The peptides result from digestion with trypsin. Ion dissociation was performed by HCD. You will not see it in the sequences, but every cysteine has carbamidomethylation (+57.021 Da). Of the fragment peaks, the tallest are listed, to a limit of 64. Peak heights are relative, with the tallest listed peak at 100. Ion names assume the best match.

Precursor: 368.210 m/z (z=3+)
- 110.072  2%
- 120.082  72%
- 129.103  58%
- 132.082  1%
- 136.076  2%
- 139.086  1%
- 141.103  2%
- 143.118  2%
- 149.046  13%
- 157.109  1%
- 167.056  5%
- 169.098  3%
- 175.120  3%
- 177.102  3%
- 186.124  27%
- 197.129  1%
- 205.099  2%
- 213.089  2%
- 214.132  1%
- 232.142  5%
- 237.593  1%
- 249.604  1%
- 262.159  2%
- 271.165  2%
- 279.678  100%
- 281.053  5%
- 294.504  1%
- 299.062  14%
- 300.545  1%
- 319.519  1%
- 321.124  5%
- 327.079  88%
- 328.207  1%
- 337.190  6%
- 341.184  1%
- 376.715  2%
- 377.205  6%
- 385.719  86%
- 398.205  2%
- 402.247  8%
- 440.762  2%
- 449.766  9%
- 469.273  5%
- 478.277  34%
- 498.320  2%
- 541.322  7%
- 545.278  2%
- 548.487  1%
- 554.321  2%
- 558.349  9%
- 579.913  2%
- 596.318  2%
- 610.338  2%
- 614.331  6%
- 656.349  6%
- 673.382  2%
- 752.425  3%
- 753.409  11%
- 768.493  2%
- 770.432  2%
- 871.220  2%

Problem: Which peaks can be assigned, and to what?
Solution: imm F (120.082); y1-H2O (157.109); y1 (175.120); a2 (177.102); int(GK) (186.124); b2 (205.099); int(PD) (213.089); y2-H2O (214.132); y2 (232.142); y5-NH3++ (271.165); y5++ (279.678); y6++ (337.190); int(KPD) (341.184); y7-H2O++ (376.715); y7-NH3++ (377.205); y7++ (385.719); int(GKPD) (398.205); y8-H2O++ (440.762); y8++ (449.766); y9-H2O++ (469.273); y9++ (478.277); y5-NH3 (541.322); b5 (545.278); y5 (558.349); int(PDGLRG) (596.318); y6-NH3 (656.349); y6 (673.382); y7-H2O (752.425); y7-NH3 (753.409); y7 (770.432)

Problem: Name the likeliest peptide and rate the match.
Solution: {"FGKPDGLRGR": "confident, 99%"}

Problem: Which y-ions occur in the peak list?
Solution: y1, y2, y5, y6, y7, y8 and y9.